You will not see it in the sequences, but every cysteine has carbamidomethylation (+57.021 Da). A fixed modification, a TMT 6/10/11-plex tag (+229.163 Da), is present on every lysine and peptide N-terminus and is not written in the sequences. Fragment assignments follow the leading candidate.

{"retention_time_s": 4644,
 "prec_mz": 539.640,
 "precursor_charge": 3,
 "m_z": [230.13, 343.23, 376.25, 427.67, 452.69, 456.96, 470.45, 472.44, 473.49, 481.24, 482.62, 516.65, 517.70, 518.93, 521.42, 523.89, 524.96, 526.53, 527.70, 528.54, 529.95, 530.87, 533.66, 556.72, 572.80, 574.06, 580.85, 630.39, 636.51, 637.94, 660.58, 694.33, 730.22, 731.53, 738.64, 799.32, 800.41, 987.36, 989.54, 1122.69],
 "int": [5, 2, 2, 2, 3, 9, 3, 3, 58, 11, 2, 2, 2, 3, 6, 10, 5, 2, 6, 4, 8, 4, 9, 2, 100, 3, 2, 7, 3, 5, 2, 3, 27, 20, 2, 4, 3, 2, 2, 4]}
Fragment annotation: 572.80 -> b8 2+, 473.49 -> y2, 533.66 -> p-H2O 3+, 527.70 -> y7 2+, 637.94 -> y9 2+, 518.93 -> y7-H2O 2+, 343.23 -> b1, 376.25 -> y1
Candidate: IYGISFPDPK with a sodium ion in place of a proton (+21.982 Da) (unlocalised)
Certainty: fairly high, 90%

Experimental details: The study's record names Homo sapiens and Mus musculus. Protease for the digest: trypsin. Fragmentation | CID. Fragments were measured at unit resolution, so match them within 0.5 m/z.